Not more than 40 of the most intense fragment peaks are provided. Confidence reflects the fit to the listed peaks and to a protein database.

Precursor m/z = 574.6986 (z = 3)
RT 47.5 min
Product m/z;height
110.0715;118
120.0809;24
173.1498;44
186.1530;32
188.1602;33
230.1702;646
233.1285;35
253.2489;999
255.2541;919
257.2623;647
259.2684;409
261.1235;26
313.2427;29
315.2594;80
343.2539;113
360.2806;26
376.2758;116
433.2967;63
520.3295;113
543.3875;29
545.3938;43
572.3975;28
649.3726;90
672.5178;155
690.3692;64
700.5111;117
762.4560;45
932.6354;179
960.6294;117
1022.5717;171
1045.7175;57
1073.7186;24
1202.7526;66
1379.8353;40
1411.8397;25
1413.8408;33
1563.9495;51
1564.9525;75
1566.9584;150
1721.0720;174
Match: [+229.1629]-LK[+229.1629]PYLESGK[+229.1629] (confidence 99%)
Mods: a TMT 6/10/11-plex tag on the N-terminus, a TMT 6/10/11-plex tag on K2 and a TMT 6/10/11-plex tag on K9
Elemental formula: C72[13C]12H139N14[15N]3O20
Precursor error: +2.5 ppm
Share of listed intensity explained: 35%
Cleavages seen: 7 of 8
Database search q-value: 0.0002
Species: Pisum sativum
Neutral mass: 1721.074 Da
Order not fixed by the main ion series: P3-Y4
Assigned peaks: 376.2758 (y1); 433.2967 (y2); 520.3295 (y3); 649.3726 (y4); 762.4560 (y5); 1022.5717 (y7); 1379.8353 (y8); 343.2539 (b1); 700.5111 (b2); 960.6294 (b4); 1073.7186 (b5); 1202.7526 (b6); 315.2594 (a1); 672.5178 (a2); 932.6354 (a4); 1045.7175 (a5); 230.1702 (tag ion)

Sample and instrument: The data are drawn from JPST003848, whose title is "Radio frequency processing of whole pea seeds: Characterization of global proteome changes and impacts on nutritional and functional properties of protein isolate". Sample from Lathyrus oleraceus subsp. oleraceus. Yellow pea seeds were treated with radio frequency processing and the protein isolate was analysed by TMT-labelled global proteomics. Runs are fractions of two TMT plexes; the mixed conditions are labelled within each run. Digestion was done with trypsin. Acquisition instrument: Q Exactive.